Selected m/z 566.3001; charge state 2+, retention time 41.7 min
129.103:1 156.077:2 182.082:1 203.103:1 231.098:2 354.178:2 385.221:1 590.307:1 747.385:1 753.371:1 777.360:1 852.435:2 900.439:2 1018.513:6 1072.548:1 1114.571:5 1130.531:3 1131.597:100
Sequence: unidentified
Neutral mass: 1130.586 Da
A peptide near this m/z would explain some peaks: TEFYHVPTH (2+), giving 156.08 -> y1, 231.10 -> b2, 354.18 -> y3, 590.31 -> y5, 753.37 -> y6, 777.36 -> b6, 900.44 -> y7

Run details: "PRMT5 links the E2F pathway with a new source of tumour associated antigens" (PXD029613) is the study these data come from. The sample comes from Homo sapiens. Experimental condition: strain: HCT116; material: colon cancer cells. No protease step here; the peptides were measured undigested. Note that the instrument was Orbitrap Fusion Lumos.